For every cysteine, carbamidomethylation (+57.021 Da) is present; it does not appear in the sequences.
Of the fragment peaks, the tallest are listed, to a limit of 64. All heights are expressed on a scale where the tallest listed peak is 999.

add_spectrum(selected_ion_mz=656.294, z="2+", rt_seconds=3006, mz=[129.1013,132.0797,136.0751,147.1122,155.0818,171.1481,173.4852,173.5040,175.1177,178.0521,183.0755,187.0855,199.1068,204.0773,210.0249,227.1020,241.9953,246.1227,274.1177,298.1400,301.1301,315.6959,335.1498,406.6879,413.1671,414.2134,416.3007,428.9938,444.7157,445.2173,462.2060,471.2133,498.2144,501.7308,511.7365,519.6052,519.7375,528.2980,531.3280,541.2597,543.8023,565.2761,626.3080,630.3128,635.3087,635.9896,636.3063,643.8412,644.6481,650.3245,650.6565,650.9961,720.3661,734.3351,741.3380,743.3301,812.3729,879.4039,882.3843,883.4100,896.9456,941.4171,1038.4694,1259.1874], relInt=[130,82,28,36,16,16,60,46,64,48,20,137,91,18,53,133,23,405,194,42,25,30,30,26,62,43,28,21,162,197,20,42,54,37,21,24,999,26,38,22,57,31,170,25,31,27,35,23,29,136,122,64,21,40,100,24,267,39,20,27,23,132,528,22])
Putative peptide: SWPEADKYCR (prob. 0.99)
Explained intensity: 61%; Backbone bonds with an ion: 8 of 9; Precursor neutral mass: 1310.573 Da; Order not shown by the fragments: S1-W2
Marked peaks:
y1+	175.1177
y2+	335.1498
y3+	498.2144
y4+	626.3080
y5+	741.3380
y6+	812.3729
y6++	406.6879
y7+	941.4171
y7++	471.2133
y8+	1038.4694
y8++	519.7375
b2+	274.1177
y7-H2O++	462.2060
a2+	246.1227
int(PE-CO)	199.1068
int(PE)	227.1020
int(PEA)	298.1400
int(PEAD)	413.1671
int(PEADK)	541.2597
immonium Y	136.0751

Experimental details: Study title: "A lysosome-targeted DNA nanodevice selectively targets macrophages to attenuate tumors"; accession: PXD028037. Organism of origin: Mus musculus. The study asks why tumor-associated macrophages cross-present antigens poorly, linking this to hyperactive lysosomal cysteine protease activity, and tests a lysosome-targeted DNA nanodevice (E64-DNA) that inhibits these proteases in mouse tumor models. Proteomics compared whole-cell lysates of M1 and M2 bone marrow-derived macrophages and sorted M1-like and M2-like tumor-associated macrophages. Digestion protease: trypsin. MS/MS on Orbitrap Fusion Lumos, fragmentation by HCD.